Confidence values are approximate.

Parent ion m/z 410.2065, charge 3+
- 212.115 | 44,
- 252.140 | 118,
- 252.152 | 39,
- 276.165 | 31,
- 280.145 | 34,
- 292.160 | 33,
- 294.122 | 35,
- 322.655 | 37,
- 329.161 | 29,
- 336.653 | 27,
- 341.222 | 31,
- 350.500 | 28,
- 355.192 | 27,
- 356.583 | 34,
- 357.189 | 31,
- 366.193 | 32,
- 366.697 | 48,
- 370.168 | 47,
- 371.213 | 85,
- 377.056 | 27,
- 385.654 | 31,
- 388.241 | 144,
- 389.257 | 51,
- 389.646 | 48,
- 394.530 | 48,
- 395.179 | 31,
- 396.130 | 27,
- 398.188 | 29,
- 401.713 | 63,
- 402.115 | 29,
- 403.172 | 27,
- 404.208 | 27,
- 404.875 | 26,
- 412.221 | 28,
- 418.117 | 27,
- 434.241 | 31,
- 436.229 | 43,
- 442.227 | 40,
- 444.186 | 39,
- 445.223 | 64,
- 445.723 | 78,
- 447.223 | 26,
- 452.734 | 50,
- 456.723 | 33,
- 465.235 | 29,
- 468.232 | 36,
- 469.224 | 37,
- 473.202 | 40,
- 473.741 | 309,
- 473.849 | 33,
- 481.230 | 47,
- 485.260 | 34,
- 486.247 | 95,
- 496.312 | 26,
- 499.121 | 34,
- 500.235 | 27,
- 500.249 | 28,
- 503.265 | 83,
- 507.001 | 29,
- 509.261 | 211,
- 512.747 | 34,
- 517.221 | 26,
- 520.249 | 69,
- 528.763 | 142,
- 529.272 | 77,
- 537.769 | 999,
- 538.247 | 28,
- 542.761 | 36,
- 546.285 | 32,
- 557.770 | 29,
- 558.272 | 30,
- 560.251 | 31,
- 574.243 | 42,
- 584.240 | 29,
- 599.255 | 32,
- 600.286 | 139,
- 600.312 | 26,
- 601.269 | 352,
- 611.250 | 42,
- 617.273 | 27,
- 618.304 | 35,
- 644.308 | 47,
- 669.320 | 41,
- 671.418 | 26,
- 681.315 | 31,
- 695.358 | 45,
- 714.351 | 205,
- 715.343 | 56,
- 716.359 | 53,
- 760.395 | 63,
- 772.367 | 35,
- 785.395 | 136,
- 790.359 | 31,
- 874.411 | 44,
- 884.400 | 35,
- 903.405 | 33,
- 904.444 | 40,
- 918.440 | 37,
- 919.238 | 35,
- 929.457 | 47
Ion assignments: y3 +GRR (388.241), y4 +D (503.265), y4^2 (252.140), y5 +D (618.304), y6^2 +L (366.193), y7^2 +A (401.713), y8^2 +S (445.223), y9^2 +G (473.741), y10^2 +A (509.261), y11^2 +G (537.769), y3-NH3 (371.213), y4-H2O (485.260), y4-NH3 (486.247), y5-H2O (600.286), y5-NH3 (601.269), y6-NH3 (714.351), y6-H2O^2 (357.189), y7-NH3 (785.395), y8-H2O^2 (436.229), y9-NH3 (929.457), y10-H2O^2 (500.249), y11-H2O^2 (528.763), parent-H2O^3 (404.208), int. DDGR (444.186)
What it could be:
1. GPGAGSALDDGRR | 0.99
Elemental formula: C48H81N19O19
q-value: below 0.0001
Taxon: Homo sapiens
Measured neutral mass: 1227.598 Da

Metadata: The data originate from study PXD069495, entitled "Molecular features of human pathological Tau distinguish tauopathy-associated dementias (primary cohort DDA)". The sample was prepared from Homo sapiens. Sample details: material: cerebral cortex; clinical group: chronic traumatic encephalopathy; extract: sarkosyl-insoluble fraction. Digestion was done with trypsin. Spectra were acquired on timsTOF Pro.